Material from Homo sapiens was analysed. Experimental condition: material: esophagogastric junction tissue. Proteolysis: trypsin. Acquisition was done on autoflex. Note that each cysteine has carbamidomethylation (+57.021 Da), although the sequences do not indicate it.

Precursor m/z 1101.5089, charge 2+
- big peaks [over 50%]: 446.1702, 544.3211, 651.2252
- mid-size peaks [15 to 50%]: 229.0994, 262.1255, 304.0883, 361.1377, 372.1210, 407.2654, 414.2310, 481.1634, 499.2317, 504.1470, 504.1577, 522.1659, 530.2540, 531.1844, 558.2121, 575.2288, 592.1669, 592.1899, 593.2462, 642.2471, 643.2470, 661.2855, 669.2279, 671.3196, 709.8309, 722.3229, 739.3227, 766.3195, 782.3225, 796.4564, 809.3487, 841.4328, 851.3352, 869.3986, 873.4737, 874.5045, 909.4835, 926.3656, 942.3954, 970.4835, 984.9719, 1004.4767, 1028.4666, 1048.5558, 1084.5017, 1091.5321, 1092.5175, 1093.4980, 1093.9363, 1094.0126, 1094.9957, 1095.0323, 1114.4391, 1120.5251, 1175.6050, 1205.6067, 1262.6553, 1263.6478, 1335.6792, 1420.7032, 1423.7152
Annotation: {"407.2654": "y_3", "544.3211": "y_4", "873.4737": "y_7", "1175.6050": "y_10", "1262.6553": "y_11", "1420.7032": "y_13", "522.1659": "b_5", "669.2279": "b_6", "782.3225": "b_7", "1114.4391": "b_11", "1028.4666": "b_19 2+", "504.1577": "b_5-H2O", "651.2252": "b_6-H2O", "851.3352": "b_8-H2O", "1092.5175": "prec-H2O 2+"}
Candidates, best first:
  SMDGMFLSASSNTETVHIFK, 99%
PTMs: none; Theoretical neutral mass: 2201.0133 Da; Precursor error: -4.6 ppm; Bond coverage: 10 of 19; Cleavage: one end was not made by the enzyme; Order not shown by the fragments: S1-M5, S8-A9, N12-T13, E14-V16, I18-F19